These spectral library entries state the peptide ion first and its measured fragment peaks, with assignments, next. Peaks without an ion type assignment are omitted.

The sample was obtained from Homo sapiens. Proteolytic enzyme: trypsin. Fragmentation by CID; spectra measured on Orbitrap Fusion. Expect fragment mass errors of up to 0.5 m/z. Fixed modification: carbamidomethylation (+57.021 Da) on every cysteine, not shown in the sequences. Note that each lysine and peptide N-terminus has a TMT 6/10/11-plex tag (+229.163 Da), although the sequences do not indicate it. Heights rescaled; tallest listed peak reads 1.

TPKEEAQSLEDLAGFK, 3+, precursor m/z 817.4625
<pre>
376.28; 0.18 (y_1)
522.51; 0.11 (b_5++)
523.39; 0.12 (y_2)
580.46; 0.47 (y_3)
581.44; 0.14 (y_3 iso1)
622.11; 0.13 (b_7++)
651.42; 0.35 (y_4)
652.46; 0.10 (y_4 iso1)
665.54; 0.14 (b_8++)
722.14; 0.25 (b_9++)
764.53; 0.31 (y_5)
765.49; 0.13 (y_5 iso1)
777.66; 0.10 (b_10-H2O++)
786.57; 0.34 (b_10++)
844.22; 1.00 (b_11++)
879.55; 0.16 (y_6)
880.52; 0.08 (y_6 iso1)
891.60; 0.08 (b_12-H2O++)
900.73; 0.44 (b_12++)
936.25; 0.67 (b_13++)
964.81; 0.22 (b_14++)
1008.65; 0.14 (y_7)
1009.64; 0.09 (y_7 iso1)
1038.20; 0.13 (b_15++)
1060.59; 0.18 (y_15++)
</pre>
Chance of being right: 99%

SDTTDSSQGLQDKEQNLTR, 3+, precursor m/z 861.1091
<pre>
432.26; 0.15 (b_2)
559.54; 0.85 (y_7++)
631.32; 0.13 (y_5)
749.29; 0.56 (b_5)
750.41; 0.21 (b_5 iso1)
766.09; 0.11 (y_11++)
821.18; 0.11 (y_12-H2O++)
836.47; 0.10 (b_6)
911.62; 0.14 (b_13++)
917.20; 1.00 (y_14++)
976.20; 0.26 (b_14++)
1040.11; 0.12 (b_15++)
1075.81; 0.35 (y_17++)
1154.04; 0.14 (b_17++)
1204.13; 0.39 (b_18++)
1464.65; 0.17 (b_12)
1465.64; 0.13 (b_12 iso1)
</pre>
Chance of being right: 99%